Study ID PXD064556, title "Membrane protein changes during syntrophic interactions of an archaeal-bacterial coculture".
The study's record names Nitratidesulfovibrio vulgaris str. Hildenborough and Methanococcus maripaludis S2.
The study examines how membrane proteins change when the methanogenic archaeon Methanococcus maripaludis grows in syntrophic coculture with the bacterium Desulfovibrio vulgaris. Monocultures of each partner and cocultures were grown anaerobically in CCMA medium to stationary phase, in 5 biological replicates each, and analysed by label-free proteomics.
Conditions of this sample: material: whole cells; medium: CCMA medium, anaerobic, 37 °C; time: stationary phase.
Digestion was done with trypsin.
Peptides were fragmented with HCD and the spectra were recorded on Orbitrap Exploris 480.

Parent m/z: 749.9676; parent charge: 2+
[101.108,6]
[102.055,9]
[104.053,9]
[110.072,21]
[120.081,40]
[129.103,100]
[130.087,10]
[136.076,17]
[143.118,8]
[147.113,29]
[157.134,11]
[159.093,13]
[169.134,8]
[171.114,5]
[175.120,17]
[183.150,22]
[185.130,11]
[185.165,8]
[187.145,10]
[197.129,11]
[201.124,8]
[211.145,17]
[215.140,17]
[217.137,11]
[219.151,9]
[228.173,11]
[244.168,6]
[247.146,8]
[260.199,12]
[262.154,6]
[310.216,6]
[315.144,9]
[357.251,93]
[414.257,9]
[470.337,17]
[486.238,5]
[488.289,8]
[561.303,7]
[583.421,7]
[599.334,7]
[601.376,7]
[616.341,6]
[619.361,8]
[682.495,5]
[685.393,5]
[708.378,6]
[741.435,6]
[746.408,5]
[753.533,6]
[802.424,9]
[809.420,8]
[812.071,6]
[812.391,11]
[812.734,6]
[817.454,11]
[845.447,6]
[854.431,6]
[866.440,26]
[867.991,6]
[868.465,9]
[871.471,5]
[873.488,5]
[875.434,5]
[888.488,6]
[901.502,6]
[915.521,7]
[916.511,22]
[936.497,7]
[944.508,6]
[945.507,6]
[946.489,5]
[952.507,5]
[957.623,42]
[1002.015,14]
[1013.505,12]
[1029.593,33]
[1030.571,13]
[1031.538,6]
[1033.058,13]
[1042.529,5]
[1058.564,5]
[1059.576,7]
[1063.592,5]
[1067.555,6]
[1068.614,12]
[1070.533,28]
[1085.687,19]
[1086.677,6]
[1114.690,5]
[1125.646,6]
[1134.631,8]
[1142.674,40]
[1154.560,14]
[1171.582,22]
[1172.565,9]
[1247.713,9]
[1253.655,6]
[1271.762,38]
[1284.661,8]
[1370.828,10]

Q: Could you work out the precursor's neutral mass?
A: That works out to 1497.921 Da: (m/z − 1.00728) × 2.

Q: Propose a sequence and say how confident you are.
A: KVWQGFAVLLPLK, 0.99

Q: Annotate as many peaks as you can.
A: 147.113 = y1+; 260.199 = y2+; 357.251 = y3+; 470.337 = y4+; 583.421 = y5+; 682.495 = y6+; 753.533 = y7+; 957.623 = y9+; 1085.687 = y10+; 1271.762 = y11+; 1370.828 = y12+; 228.173 = b2+; 414.257 = b3+; 599.334 = b5+; 746.408 = b6+; 817.454 = b7+; 916.511 = b8+; 1029.593 = b9+; 1142.674 = b10+; 129.103 = y1-H2O+; 130.087 = y1-NH3+; 211.145 = b2-NH3+; 1125.646 = b10-NH3+; 101.108 = a1+; 1114.690 = a10+; 120.081 = imm. F; 159.093 = imm. W